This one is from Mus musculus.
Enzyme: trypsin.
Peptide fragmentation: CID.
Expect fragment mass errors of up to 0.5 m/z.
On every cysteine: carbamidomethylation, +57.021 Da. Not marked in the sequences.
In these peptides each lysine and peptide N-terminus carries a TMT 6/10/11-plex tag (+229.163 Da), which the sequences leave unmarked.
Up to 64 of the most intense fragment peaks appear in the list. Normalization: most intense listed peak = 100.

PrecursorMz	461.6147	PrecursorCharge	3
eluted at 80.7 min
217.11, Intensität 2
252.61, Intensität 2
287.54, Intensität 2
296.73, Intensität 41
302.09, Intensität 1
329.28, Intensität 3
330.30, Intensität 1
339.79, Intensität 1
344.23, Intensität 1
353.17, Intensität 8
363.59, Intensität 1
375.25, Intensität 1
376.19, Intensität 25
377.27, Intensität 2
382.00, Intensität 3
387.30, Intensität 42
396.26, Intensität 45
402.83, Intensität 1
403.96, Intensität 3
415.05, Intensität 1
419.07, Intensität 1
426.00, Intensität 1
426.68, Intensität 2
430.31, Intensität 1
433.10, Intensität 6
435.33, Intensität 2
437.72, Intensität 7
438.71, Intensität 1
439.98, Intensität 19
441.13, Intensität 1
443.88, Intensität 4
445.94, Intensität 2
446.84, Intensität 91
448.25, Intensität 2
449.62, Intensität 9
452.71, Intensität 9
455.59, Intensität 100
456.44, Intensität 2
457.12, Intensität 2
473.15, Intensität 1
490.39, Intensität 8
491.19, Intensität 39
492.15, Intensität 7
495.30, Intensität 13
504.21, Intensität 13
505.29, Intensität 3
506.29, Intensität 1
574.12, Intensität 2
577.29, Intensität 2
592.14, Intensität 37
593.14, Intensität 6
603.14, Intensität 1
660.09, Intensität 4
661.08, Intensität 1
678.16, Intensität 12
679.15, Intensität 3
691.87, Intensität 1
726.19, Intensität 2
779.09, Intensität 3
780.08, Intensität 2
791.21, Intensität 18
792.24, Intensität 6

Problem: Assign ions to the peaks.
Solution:
  376.19 y1
  491.19 y2
  592.14 y3
  296.73 y3^2+
  353.17 y4^2+
  577.29 b3
  678.16 b4
  791.21 b5
  396.26 b5^2+
  446.84 b6^2+
  504.21 b7^2+
  387.30 b5-18^2+
  437.72 b6-18^2+
  495.30 b7-18^2+
  455.59 parent-18^3+
  377.27 y1 M+1
  492.15 y2 M+1
  593.14 y3 M+1
  679.15 b4 M+1
  792.24 b5 M+1

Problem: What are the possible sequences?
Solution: YIATITDK (confident)

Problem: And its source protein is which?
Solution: Ankyrin repeat domain-containing protein 17 (Ankrd17, Q99NH0), residues 1417 to 1424; number of other genes with the same peptide: 2.

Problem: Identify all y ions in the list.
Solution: y1, y2, y3 and y4.